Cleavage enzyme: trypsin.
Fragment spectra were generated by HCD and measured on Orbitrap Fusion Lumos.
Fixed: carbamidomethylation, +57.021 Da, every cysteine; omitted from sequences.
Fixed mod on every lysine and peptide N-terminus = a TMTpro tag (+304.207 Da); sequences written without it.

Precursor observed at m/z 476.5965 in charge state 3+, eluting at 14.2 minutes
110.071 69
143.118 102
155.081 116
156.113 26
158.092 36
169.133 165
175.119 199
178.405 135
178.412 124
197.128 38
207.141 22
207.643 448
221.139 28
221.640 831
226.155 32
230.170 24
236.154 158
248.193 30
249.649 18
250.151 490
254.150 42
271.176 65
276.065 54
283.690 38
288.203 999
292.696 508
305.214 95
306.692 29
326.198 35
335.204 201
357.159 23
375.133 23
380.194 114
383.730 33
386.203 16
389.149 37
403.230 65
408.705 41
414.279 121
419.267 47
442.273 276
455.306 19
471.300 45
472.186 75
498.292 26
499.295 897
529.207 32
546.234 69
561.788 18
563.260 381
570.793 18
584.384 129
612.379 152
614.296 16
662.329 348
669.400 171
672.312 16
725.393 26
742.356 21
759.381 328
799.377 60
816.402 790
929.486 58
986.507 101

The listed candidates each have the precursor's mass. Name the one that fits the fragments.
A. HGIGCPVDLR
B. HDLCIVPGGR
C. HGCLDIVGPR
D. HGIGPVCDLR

D - HGIGPVCDLR. Compare the matched b and y ions: 18 for A, 4 for B, 8 for C and 21 for D.

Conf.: high, 99%
Interpreted peaks: {"immonium H": 110.071, "GP internal": 155.081, "y_1-NH3": 158.092, "PV-CO internal": 169.133, "y_1": 175.119, "PV internal": 197.128, "b_1++": 221.640, "b_2++": 250.151, "GPV internal": 254.150, "y_2-NH3": 271.176, "CD internal": 276.065, "y_2": 288.203, "whole tag": 305.214, "b_3++": 306.692, "b_4-H2O++": 326.198, "b_4++": 335.204, "PVC internal": 357.159, "VCD internal": 375.133, "y_6++": 380.194, "b_5++": 383.730, "y_3-NH3": 386.203, "CDL internal": 389.149, "y_3": 403.230, "y_7++": 408.705, "a_1": 414.279, "b_1": 442.273, "a_2": 471.300, "PVCD internal": 472.186, "b_2": 499.295, "y_4-NH3": 546.234, "b_8-H2O++": 561.788, "y_4": 563.260, "b_8++": 570.793, "a_3": 584.384, "b_3": 612.379, "y_5": 662.329, "b_4": 669.400, "y_6-NH3": 742.356, "y_6": 759.381, "y_7-NH3": 799.377, "y_7": 816.402, "y_8": 929.486, "y_9": 986.507}